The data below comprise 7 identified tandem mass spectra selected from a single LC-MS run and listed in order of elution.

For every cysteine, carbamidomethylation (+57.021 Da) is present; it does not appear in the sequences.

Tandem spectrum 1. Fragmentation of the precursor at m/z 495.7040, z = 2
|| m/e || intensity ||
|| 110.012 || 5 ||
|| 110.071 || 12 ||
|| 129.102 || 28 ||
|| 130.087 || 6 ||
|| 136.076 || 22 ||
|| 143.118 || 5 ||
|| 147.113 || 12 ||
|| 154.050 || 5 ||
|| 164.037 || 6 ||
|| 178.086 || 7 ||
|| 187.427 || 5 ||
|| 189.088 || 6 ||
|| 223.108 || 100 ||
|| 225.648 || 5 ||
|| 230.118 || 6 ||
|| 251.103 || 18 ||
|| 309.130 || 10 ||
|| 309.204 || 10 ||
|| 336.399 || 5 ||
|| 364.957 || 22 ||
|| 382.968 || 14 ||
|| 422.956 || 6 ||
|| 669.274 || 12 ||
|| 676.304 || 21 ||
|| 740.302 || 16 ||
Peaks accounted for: {"147.113": "y1", "669.274": "y5", "740.302": "y6", "251.103": "b2", "129.102": "y1-18", "130.087": "y1-17", "676.304": "y6-64", "223.108": "a2", "136.076": "imm(Y)"}
Proposed sequence: SYASM(ox)CQK (probable)

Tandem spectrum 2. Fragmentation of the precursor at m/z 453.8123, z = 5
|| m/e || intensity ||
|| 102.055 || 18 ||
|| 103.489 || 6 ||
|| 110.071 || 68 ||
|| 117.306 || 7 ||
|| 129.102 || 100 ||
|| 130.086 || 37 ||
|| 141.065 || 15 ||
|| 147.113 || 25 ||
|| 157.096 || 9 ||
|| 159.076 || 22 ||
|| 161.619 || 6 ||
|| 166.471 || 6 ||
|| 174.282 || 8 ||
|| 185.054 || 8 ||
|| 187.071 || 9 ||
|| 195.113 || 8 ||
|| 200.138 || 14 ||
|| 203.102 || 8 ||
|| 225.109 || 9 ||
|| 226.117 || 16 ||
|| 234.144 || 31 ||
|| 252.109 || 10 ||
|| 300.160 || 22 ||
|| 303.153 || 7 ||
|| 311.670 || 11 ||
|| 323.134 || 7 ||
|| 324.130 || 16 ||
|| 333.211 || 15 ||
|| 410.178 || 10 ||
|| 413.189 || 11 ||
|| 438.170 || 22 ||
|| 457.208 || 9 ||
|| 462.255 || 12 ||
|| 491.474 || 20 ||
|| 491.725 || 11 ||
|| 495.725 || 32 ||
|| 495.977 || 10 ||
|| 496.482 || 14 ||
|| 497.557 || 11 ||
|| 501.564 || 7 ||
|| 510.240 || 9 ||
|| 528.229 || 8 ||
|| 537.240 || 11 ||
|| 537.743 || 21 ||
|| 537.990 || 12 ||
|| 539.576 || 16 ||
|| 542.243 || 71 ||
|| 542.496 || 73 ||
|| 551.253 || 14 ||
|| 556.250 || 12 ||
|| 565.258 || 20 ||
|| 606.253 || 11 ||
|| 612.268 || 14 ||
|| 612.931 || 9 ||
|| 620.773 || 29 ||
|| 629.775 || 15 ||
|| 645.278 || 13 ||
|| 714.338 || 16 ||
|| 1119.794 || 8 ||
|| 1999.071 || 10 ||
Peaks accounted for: {"147.113": "y1", "234.144": "y2", "333.211": "y3", "462.255": "y4", "300.160": "y5^2", "714.338": "y6", "565.258": "y10^2", "629.775": "y11^2", "157.096": "b2", "537.240": "b5", "556.250": "b15^3", "130.086": "y1-17", "413.189": "y7-17^2", "528.229": "y9-17^2", "620.773": "y11-18^2", "129.102": "a2", "141.065": "int GT-18", "159.076": "int GT", "187.071": "int GE", "252.109": "int HN", "324.130": "int GEH", "438.170": "int GEHN", "102.055": "imm(E)", "110.071": "imm(H)"}
Proposed sequence: VGEHNINDKEGTEQDHEVSK (confident)

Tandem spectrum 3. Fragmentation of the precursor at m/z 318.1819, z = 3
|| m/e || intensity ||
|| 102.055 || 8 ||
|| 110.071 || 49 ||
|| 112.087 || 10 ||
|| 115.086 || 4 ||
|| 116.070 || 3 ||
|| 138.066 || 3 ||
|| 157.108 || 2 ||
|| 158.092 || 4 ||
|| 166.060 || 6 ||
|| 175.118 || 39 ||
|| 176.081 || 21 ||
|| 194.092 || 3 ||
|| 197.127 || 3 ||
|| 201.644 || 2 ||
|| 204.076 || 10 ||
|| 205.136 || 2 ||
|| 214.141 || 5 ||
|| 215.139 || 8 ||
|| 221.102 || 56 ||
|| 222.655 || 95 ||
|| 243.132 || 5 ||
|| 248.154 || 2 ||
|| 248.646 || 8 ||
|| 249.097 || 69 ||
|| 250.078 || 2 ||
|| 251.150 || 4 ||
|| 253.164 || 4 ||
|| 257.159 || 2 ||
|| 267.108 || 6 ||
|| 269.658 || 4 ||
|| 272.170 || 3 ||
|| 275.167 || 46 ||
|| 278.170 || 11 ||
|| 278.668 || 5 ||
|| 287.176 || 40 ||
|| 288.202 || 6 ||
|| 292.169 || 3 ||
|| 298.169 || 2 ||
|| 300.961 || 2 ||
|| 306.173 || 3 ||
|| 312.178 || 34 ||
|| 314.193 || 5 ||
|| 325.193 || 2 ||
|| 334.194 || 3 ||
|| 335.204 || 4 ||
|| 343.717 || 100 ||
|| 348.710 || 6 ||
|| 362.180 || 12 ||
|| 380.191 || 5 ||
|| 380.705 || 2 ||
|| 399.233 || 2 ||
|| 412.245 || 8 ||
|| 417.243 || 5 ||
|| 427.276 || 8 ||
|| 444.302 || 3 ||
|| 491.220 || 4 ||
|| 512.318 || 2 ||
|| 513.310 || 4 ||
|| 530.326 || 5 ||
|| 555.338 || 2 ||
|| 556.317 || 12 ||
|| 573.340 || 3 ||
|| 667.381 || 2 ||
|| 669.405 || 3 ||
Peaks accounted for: {"175.118": "y1", "444.302": "y3", "222.655": "y3^2", "573.340": "y4", "287.176": "y4^2", "343.717": "y5^2", "412.245": "y6^2", "275.167": "y6^3", "267.108": "b2", "380.191": "b3", "157.108": "y1-18", "158.092": "y1-17", "314.193": "y2-17", "427.276": "y3-17", "214.141": "y3-17^2", "555.338": "y4-18", "556.317": "y4-17", "278.170": "y4-18^2", "669.405": "y5-17", "335.204": "y5-17^2", "249.097": "b2-18", "362.180": "b3-18", "491.220": "b4-18", "380.705": "b6-18^2", "102.055": "a1", "312.178": "precursor-18^3", "215.139": "int IE-28", "243.132": "int IE", "251.150": "int HI", "399.233": "int ELR", "512.318": "int IELR", "110.071": "imm(H)", "112.087": "imm(R-17)"}
Proposed sequence: EHIELRR (confident)

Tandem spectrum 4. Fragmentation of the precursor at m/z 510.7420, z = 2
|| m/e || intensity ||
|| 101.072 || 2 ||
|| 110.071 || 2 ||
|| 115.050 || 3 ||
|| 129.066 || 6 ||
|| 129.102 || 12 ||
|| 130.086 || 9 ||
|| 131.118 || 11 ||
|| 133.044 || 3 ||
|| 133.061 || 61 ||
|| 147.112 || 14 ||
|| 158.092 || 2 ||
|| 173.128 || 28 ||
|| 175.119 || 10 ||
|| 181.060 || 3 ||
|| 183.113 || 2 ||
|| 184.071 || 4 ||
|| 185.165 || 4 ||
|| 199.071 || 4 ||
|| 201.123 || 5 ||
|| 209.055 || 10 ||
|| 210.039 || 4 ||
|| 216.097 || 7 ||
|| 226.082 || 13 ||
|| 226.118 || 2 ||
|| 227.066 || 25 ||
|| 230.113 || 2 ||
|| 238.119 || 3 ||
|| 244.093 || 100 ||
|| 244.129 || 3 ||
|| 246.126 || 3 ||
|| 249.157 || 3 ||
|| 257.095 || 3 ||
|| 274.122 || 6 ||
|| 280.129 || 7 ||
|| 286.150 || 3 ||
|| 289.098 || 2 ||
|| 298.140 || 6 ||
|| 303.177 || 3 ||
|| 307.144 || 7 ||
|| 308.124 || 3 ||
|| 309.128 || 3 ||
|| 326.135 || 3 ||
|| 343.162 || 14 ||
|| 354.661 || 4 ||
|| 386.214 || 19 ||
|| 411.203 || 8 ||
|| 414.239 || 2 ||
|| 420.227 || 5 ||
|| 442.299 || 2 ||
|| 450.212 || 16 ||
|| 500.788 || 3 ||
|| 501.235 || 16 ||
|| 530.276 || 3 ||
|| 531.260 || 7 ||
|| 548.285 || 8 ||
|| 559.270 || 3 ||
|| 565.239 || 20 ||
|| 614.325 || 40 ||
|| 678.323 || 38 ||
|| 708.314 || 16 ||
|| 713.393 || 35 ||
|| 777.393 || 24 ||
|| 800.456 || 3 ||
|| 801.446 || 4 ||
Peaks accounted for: {"175.119": "y1", "303.177": "y2", "450.212": "y3", "565.239": "y4", "678.323": "y5", "777.393": "y6", "244.093": "b2", "343.162": "b3", "158.092": "y1-17", "286.150": "y2-17", "386.214": "y3-64", "614.325": "y5-64", "713.393": "y6-64", "226.082": "b2-18", "227.066": "b2-17", "326.135": "b3-17", "216.097": "a2", "101.072": "imm(Q)"}
Proposed sequence: DQVIDM(ox)QR (confident)

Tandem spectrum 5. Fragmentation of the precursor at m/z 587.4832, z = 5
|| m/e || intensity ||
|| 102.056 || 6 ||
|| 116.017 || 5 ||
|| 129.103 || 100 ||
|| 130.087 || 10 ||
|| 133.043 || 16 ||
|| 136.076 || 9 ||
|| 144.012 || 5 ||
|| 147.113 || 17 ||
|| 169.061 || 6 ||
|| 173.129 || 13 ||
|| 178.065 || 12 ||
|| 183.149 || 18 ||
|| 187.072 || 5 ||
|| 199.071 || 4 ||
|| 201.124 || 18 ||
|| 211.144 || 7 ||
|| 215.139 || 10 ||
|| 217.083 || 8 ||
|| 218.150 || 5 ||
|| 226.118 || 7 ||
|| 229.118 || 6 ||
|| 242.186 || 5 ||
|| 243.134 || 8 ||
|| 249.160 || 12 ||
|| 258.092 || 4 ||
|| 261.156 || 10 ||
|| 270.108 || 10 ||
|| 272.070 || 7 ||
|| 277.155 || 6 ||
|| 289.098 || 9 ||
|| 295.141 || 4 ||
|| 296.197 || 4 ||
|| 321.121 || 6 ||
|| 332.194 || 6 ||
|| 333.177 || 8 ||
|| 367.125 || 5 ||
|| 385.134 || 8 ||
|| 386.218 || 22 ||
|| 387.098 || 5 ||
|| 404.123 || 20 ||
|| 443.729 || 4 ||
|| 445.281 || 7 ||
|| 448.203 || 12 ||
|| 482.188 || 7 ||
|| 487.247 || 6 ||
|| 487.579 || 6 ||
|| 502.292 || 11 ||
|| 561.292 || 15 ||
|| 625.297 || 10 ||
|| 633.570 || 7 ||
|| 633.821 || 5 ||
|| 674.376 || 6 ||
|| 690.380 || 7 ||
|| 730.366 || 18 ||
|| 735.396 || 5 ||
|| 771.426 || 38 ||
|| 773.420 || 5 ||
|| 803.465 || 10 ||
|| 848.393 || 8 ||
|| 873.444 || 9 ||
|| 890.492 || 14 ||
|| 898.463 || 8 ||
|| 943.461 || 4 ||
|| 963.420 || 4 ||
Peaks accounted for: {"147.113": "y1", "261.156": "y2", "332.194": "y3", "445.281": "y4", "848.393": "y7", "963.420": "y8", "625.297": "y11^2", "730.366": "y13^2", "487.247": "y13^3", "289.098": "b2", "404.123": "b3", "129.103": "y1-18", "130.087": "y1-17", "272.070": "b2-17", "387.098": "b3-17", "133.043": "a1", "102.056": "imm(E)", "487.579": "y13^3 isotope"}
Proposed sequence: CQDPCKDTVEIKPITGKDCQDIANK (probable)

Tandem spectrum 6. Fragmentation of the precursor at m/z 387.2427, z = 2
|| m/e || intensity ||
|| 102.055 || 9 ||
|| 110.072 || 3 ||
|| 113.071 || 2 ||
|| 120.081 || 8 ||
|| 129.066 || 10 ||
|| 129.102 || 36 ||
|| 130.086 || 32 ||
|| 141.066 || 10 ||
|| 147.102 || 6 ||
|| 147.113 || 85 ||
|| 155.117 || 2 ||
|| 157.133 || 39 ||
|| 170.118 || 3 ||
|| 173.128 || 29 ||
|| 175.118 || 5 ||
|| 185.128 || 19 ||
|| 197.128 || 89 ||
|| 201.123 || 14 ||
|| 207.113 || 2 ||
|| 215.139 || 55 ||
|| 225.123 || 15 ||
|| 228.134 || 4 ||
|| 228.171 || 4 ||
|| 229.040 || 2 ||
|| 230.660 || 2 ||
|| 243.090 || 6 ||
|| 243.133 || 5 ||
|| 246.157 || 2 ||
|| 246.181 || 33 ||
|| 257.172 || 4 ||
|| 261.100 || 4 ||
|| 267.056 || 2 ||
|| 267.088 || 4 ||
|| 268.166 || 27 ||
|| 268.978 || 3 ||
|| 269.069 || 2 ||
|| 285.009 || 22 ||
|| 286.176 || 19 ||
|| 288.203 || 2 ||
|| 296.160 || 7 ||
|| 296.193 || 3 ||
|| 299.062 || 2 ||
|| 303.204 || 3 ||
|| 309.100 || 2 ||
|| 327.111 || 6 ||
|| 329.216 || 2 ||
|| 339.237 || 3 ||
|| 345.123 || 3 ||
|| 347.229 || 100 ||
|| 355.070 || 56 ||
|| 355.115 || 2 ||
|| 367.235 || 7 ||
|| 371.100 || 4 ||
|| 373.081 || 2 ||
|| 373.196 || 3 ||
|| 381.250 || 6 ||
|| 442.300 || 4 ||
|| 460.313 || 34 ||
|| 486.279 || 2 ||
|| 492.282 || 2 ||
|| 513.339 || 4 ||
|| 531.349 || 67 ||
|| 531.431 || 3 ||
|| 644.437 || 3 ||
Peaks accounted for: {"147.113": "y1", "246.181": "y2", "347.229": "y3", "460.313": "y4", "230.660": "y4^2", "531.349": "y5", "644.437": "y6", "243.133": "b2", "129.102": "y1-18", "130.086": "y1-17", "228.171": "y2-18", "329.216": "y3-18", "442.300": "y4-18", "513.339": "y5-18", "257.172": "y5-18^2", "225.123": "b2-18", "296.160": "b3-18", "102.055": "a1", "215.139": "a2", "286.176": "a3", "157.133": "int LA-28", "173.128": "int TV-28", "185.128": "int LA", "201.123": "int TV"}
Proposed sequence: ELAITVK (confident)

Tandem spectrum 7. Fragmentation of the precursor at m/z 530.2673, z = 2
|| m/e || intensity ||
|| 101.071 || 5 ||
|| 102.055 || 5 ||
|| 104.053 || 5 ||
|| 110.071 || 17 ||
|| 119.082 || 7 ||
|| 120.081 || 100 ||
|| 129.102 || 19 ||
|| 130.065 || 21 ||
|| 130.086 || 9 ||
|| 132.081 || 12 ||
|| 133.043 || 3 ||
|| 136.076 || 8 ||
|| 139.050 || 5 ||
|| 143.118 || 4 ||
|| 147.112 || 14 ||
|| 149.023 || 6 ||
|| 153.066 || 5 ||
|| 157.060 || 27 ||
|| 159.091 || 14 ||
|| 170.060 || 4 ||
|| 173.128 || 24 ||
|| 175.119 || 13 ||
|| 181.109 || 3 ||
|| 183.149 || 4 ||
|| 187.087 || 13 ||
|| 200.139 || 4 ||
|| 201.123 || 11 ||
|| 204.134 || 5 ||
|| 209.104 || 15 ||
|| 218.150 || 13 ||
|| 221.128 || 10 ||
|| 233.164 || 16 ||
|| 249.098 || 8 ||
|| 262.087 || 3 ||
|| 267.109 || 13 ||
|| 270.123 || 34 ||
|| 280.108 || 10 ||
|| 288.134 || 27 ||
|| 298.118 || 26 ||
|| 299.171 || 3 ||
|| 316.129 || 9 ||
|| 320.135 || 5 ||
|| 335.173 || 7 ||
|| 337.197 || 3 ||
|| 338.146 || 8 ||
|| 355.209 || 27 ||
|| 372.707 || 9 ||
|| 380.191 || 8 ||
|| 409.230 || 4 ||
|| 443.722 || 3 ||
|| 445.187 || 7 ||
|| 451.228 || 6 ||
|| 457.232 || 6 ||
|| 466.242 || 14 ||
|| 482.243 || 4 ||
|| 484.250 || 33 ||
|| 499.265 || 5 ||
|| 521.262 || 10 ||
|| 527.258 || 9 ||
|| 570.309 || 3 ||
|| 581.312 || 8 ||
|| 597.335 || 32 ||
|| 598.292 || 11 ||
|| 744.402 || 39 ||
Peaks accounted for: {"147.112": "y1", "218.150": "y2", "355.209": "y3", "484.250": "y4", "597.335": "y5", "299.171": "y5^2", "744.402": "y6", "372.707": "y6^2", "316.129": "b2", "129.102": "y1-18", "130.086": "y1-17", "200.139": "y2-18", "201.123": "y2-17", "337.197": "y3-18", "466.242": "y4-18", "457.232": "y7-17^2", "298.118": "b2-18", "445.187": "b3-18", "102.055": "a1", "288.134": "a2", "521.262": "precursor-18^2", "181.109": "int HA-28", "209.104": "int HA", "249.098": "int EH-18", "267.109": "int EH", "320.135": "int EHA-18", "338.146": "int EHA", "380.191": "int IEH", "451.228": "int IEHA", "527.258": "int FIEH", "110.071": "imm(H)", "120.081": "imm(F)", "159.091": "imm(W)"}
Proposed sequence: EWFIEHAK (confident)

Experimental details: The sample derives from Salmo salar. Conditions of this sample: material: blood serum. Enzyme used for proteolysis: trypsin. The instrument was Q Exactive, and the fragmentation method was HCD.